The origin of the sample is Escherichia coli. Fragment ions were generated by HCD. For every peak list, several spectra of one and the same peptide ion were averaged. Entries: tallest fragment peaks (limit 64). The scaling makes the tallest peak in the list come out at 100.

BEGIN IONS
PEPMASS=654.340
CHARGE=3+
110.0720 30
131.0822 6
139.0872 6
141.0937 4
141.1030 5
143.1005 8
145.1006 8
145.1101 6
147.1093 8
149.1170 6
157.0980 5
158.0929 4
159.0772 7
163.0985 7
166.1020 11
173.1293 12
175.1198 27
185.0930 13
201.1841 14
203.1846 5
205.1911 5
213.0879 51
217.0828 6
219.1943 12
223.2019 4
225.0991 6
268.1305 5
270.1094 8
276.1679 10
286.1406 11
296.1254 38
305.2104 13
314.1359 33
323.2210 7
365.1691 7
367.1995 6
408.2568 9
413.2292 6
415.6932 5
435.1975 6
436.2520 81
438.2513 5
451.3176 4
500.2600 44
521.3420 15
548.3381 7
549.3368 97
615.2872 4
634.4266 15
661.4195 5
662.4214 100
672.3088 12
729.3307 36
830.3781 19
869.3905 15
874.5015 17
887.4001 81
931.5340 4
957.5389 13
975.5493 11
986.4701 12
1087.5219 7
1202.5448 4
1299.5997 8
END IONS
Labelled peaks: y1 at 175.1198; y2 at 276.1679; y3 at 413.2292; y4 at 500.2600; y5 at 615.2872; y6 at 672.3088; y7 at 729.3307; y7^2 at 365.1691; y8 at 830.3781; y8^2 at 415.6932; y9 at 887.4001; y10 at 986.4701; y11 at 1087.5219; y12 at 1202.5448; y13 at 1299.5997; b1 at 436.2520; b2 at 549.3368; b3 at 662.4214; b5 at 874.5015; b6 at 975.5493; y1-NH3 at 158.0929; y9-H2O at 869.3905; y9-H2O^2 at 435.1975; b6-H2O at 957.5389; a1 at 408.2568; a2 at 521.3420; a3 at 634.4266; int(GT-CO) at 131.0822; int(VG) at 157.0980; int(GT) at 159.0772; int(PD-CO) at 185.0930; int(PD) at 213.0879; int(DT) at 217.0828; int(SH) at 225.0991; int(PDT-H2O) at 296.1254; int(PDT) at 314.1359; H immonium at 110.0720; intact tag at 305.2104
Match: [iTRAQ8plex]-MLLPDTVGTGGDSHTR
Confidence: firm, 99%
Could also be: none found
Modified residues: an iTRAQ 8-plex tag on the N-terminus | Formula: C75[13C]7H137N24[15N]O28S | Monoisotopic mass: 1959.9991 Da | Bonds covered: 15 of 15 | Source protein: Aconitate hydratase B (acnB, P36683) | Taxon: Escherichia coli | Residues the ladder does not order: none